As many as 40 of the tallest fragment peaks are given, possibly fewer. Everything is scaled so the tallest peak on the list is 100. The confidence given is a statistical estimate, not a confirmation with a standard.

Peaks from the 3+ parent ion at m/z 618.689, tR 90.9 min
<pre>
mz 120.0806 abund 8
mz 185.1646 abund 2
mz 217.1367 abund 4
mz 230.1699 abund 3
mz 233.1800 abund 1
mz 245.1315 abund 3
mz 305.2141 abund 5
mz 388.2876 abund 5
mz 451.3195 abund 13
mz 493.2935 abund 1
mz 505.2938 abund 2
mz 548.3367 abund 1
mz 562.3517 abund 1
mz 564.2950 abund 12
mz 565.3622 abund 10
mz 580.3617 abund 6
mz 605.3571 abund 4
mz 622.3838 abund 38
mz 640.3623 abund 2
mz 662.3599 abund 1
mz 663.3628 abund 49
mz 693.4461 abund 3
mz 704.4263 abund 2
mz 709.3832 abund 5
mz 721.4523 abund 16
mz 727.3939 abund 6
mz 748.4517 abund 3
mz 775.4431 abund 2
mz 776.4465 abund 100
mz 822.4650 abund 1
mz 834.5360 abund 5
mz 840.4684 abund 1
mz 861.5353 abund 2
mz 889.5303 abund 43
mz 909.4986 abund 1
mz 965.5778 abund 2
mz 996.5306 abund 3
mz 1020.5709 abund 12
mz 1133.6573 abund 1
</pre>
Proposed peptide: (+304.21)-TSFSLSSFLEK(+304.21), probable
Chemical formula: C73[13C]14H138N14[15N]4O25 | Matched intensity: 15% | Bond coverage: 6 of 10 | Organism: Rattus norvegicus | Observed mass: 1853.045 Da | Residues the ladder does not order: T1-S2, L5-F8
Explained peaks: y1 451.32, y2 580.36, y3 693.45, b2 493.29, b3 640.36, b4 727.39, y2-H2O 562.35, b4-H2O 709.38, b5-H2O 822.47, b6-H2O 909.50, b7-H2O 996.53, immonium F 120.08, intact tag 305.21
Probably mixed in: (+304.21)-GSDVIIMLVGNK(+304.21)/3 at m/z 618.71, with b3 564.30, y2 565.36, y3 622.38, b4 663.36, y4 721.45, b5 776.45, y5 834.54, b6 889.53, y6 965.58, b7 1020.57, b8 1133.66

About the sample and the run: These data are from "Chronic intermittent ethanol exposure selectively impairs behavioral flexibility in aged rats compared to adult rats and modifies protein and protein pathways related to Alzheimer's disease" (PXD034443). Sampled organism(s): Rattus norvegicus. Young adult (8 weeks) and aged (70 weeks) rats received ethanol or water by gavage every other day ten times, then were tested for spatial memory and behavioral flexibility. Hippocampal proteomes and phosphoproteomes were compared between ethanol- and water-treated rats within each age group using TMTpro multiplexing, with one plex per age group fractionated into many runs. Conditions of this sample: material: hippocampus; time: young adult (8 weeks old at start); tmt mix: ethanol gavage and water gavage rats; fraction: 17. Proteolytic enzyme: trypsin. Spectrometer: Q Exactive HF.